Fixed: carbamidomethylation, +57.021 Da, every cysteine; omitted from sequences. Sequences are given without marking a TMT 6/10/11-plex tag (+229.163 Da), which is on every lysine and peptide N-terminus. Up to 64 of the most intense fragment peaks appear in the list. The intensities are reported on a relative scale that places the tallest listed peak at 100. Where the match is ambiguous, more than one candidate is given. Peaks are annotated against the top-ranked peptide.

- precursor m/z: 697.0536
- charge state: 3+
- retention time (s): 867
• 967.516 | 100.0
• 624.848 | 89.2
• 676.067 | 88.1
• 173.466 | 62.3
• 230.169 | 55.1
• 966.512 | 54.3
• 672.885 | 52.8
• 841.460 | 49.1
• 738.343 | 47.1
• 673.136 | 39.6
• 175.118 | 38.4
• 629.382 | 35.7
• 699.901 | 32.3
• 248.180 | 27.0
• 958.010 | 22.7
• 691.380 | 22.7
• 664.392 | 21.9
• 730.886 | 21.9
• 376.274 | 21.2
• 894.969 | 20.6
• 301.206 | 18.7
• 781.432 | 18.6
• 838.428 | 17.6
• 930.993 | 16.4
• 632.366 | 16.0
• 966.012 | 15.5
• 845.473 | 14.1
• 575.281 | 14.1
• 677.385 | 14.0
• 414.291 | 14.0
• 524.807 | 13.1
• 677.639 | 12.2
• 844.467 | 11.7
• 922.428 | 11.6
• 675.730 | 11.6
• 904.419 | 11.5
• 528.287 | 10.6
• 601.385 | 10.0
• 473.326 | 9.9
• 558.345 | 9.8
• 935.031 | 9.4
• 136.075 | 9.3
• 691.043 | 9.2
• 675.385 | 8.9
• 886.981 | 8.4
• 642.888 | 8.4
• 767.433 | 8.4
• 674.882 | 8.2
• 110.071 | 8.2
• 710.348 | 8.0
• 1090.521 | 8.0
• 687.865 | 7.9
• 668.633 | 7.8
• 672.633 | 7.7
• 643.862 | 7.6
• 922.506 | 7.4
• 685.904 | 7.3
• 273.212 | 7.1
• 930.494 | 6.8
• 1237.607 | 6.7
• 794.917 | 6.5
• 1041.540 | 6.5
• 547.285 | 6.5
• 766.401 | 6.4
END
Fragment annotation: imm. Y at 136.075; y1 at 175.118; intact tag at 230.169; a1 at 273.212; b1 at 301.206; b2 at 414.291; a3 at 473.326; y7++ at 524.807; y5 at 528.287; b4 at 558.345; a5 at 601.385; y9++ at 624.848; b5 at 629.382; parent-H2O+++ at 691.043; parent-NH3+++ at 691.380; b10++ at 699.901; y11++ at 730.886; y12++ at 766.401; b11++ at 781.432; y13++ at 794.917; y14++ at 838.428; b7 at 841.460; b13++ at 886.981; y15++ at 894.969; b14++ at 922.506; b15++ at 958.010; b9 at 1041.540
Proposed sequence: ALSGAPDAEKYPNAAR
Probability: 99%
Elemental formula: C86[13C]8H151N23[15N]2O28
Precursor mass error: +1.0 ppm
Matched intensity: 42%
Cleavages seen: 12 of 15
Observed mass: 2088.139 Da
Residues the ladder does not order: P6-D7, A8-E9, P12-N13

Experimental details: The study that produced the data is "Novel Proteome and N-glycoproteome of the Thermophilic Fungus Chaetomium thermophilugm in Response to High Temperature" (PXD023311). Organism: Thermochaetoides thermophila. Recorded for this sample: strain: CGMCC 3.17990; material: mycelium; medium: CCM medium; time: 3 days growth; temperature: 30, 50 and 55 °C mixed in one TMT set; fraction: 5. Proteins were proteolysed with trypsin. Acquisition: HCD on Q Exactive Plus.